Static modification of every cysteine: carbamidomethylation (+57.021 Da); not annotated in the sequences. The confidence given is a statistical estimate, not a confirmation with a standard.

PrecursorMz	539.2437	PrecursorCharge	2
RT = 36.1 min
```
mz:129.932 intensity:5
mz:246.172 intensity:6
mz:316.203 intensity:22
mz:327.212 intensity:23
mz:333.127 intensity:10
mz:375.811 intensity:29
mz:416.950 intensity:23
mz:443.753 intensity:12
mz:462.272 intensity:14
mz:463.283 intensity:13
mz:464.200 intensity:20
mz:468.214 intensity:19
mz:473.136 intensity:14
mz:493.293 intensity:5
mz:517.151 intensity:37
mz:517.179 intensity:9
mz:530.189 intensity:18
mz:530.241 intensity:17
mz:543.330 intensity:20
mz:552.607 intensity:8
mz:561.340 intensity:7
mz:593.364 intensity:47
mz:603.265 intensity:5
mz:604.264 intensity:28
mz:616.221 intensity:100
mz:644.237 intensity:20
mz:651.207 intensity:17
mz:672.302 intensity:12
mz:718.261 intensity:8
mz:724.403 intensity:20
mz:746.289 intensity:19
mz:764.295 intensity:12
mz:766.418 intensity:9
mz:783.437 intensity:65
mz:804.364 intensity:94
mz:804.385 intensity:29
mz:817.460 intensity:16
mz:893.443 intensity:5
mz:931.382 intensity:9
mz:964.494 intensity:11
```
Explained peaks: 462.272 is y4, 561.340 is y5, 804.364 is y6, 517.151 is b3, 616.221 is b4, 931.382 is b7, 530.241 is precursor-H2O++
Peptide: CLY[+79.9663]VFPAK (95%)
Modifications: phosphorylation on Y3 | Monoisotopic mass: 1076.4766 Da | Mass error: -3.5 ppm | Bond coverage: 4 of 7 | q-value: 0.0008 | Protein: (E3-independent) E2 ubiquitin-conjugating enzyme (UBE2O, Q9C0C9) | Stretches of unproven order: C1-L2, F5-A7

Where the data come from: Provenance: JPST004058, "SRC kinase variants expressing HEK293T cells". Source species: Homo sapiens. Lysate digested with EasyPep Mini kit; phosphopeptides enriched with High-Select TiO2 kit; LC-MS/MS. Recorded for this sample: strain: HEK293T; material: cell lysate; extract: TiO2 phosphopeptide enrichment. Digestion enzyme: trypsin.